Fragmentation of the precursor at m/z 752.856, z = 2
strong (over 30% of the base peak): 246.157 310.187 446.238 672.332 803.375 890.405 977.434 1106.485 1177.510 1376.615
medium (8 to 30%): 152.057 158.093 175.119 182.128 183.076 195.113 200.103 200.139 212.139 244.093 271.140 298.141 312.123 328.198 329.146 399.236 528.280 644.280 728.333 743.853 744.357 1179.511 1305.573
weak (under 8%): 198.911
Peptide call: KAQAESSMPEAEAR (almost certain, 99%)
Theoretical neutral mass: 1503.6988 Da | Cleavages seen: 11 of 13 | Protein's organism: Ruegeria pomeroyi | Order taken from the database: P9-E10, A11-E12
Identified fragments:
158.093 y1-17
175.119 y1
182.128 b2-18
200.103 int AQ
200.139 b2
246.157 y2
271.140 int AQA
298.141 int PEA
310.187 b3-18
328.198 b3
329.146 int QAE
399.236 b4
446.238 y4
528.280 b5
644.280 y12-18^2+
672.332 y6
743.853 precursor-18^2+
744.357 precursor-18^2+ M+1
803.375 y7
890.405 y8
977.434 y9
1106.485 y10
1177.510 y11
1305.573 y12
1376.615 y13

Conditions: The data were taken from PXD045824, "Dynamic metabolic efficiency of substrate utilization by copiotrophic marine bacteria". Species listed for the study: Alteromonas macleodii and Ruegeria pomeroyi DSS-3. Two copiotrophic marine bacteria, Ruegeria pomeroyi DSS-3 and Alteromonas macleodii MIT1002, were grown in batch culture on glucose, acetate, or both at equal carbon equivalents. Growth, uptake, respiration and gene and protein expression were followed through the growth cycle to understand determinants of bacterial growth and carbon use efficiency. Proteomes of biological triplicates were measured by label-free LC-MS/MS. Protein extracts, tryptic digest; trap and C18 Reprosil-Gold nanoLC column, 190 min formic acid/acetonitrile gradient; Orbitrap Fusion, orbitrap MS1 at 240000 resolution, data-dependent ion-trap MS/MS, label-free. Experimental condition: strain: DSS-3; material: cells; medium: acetate. The enzyme used for digestion was trypsin. For these measurements the instrument was Orbitrap Fusion.